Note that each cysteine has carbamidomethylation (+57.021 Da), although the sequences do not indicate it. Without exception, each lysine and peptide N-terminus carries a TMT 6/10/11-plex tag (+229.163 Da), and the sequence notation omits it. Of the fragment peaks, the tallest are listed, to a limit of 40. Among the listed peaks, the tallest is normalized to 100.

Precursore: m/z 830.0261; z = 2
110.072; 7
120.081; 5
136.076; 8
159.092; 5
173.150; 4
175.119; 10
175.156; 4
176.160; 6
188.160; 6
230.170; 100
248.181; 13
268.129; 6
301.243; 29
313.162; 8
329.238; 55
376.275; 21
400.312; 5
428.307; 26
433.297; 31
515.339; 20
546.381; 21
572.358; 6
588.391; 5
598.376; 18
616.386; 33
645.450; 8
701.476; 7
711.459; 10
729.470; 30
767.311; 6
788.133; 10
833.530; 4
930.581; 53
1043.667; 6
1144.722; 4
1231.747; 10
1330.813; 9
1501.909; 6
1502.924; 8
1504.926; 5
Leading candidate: VVSTLPSTVLGK - 0.99
Precursor error: -0.5 ppm
Bonds covered: 10 of 11
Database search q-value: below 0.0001
Precursor neutral mass: 1658.038 Da
Stretches of unproven order: S7-T8
Peak assignments:
y1: 376.275
y2: 433.297
y3: 546.381
y4: 645.450
y6: 833.530
y7: 930.581
y8: 1043.667
y9: 1144.722
y10: 1231.747
y11: 1330.813
b1: 329.238
b2: 428.307
b3: 515.339
b4: 616.386
b5: 729.470
b4-H2O: 598.376
b5-H2O: 711.459
a1: 301.243
a2: 400.312
a4: 588.391
a5: 701.476
cleaved tag: 230.170

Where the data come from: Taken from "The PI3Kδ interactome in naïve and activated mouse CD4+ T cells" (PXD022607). Biological source: Mus musculus. Conditions of this sample: material: CD4+ T cell blasts; extract: streptavidin affinity purification; mixed: p110δ-AviTag vs control pull-down, unstimulated vs TCR-stimulated. The sample was digested using trypsin. Recorded with HCD fragmentation (instrument: Q Exactive Plus).